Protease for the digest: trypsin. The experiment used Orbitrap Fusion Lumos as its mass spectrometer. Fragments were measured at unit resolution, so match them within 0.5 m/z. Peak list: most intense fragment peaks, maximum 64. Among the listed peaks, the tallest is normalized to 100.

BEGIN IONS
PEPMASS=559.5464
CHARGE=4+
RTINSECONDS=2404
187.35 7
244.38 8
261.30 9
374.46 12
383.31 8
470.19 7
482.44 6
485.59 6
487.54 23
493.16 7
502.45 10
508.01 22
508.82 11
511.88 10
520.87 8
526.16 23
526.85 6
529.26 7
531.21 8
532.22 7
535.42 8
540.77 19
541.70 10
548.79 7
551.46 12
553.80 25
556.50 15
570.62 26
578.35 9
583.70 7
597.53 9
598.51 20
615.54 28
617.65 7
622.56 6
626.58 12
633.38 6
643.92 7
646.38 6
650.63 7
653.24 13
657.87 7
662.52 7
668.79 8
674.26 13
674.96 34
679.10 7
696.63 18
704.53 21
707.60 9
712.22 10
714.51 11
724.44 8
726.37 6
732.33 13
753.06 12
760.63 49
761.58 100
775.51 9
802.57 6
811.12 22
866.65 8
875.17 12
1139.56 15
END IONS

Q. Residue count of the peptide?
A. Its length is 21 residues.

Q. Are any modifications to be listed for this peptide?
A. Yes. To report: carbamidomethylation on C1.

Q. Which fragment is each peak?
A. y(2) 261.30 | y(3) 374.46 | y(4) 487.54 | y(5) 615.54 | y(6) 714.51 | y(11)²⁺ 548.79 | b(6) 662.52 | b(7) 775.51 | b(9)²⁺ 520.87 | b(10) 1139.56 | b(10)²⁺ 570.62 | b(14)²⁺ 704.53 | b(15)²⁺ 761.58 | b(16)²⁺ 811.12 | b(17)²⁺ 875.17 | y(5)-H2O 597.53 | y(6)-H2O 696.63 | y(12)²⁺ or y(5)-NH3 598.51

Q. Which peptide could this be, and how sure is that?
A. C[Carbamidomethyl]GSKDNIKHVPGGGNVQILNK - secure, 99%

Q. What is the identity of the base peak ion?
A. The annotation at m/z 761.58 is b(15)²⁺, which stands for the first 15 residues (CGSKDNIKHVPGGGN), charge 2+.

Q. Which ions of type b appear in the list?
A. b6, b7, b9, b10, b14, b15, b16 and b17.

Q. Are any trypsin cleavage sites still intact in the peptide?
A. 2 missed: after K4 and K8.